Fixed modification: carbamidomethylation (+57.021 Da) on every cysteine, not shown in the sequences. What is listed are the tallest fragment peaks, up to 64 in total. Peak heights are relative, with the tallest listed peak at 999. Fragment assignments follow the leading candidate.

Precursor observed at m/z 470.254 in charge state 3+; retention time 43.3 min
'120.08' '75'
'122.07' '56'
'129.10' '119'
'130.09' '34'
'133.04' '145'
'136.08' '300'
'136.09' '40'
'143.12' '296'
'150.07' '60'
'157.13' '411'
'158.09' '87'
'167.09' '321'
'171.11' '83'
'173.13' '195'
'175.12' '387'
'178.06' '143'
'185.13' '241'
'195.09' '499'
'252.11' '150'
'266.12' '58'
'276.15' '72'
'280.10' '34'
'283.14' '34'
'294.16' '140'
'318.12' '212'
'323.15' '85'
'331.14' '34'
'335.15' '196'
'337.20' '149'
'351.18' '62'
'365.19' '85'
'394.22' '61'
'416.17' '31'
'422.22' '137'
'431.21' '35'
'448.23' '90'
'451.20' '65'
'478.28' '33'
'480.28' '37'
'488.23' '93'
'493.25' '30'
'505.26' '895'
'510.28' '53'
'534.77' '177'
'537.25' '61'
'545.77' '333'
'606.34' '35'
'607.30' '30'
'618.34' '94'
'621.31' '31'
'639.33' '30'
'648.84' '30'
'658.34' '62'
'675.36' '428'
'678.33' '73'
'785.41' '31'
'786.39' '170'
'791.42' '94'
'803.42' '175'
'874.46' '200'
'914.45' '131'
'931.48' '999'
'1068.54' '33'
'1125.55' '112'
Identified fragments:
175.12: y1
335.15: y2
448.23: y3
505.26: y4
618.34: y5
675.36: y6
803.42: y7
874.46: y8
931.48: y9
1068.54: y10
534.77: y10^2
1125.55: y11
185.13: b2
478.28: b5
606.34: b7
791.42: b9
158.09: y1-NH3
318.12: y2-NH3
431.21: y3-NH3
488.23: y4-NH3
658.34: y6-NH3
786.39: y7-NH3
914.45: y9-NH3
157.13: a2
143.12: internal-AV-CO
167.09: internal-GH-CO
171.11: internal-AV
195.09: internal-GH
252.11: internal-GHG
266.12: internal-HGA
294.16: internal-VGH
323.15: internal-GHGA
331.14: internal-GLC
351.18: internal-VGHG
365.19: internal-AVGH
133.04: imm(C(cam))
Candidate peptides:
1. IAVGHGAQGIGLCR, probability 0.99
PTMs: only the fixed ones | Formula: C59H101N21O17S | Theoretical neutral mass: 1407.7405 Da | Share of listed intensity explained: 76% | Backbone bonds with an ion: 12 of 13 | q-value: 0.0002 | Species: Treponema denticola | Residues the ladder does not order: I1-A2

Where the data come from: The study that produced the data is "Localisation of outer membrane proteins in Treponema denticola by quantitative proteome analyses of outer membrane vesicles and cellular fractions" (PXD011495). Sample organism: Treponema denticola ATCC 35405. Conditions of this sample: strain: ATCC 35405. Proteins were subjected to digestion with trypsin. Source instrument: Q Exactive.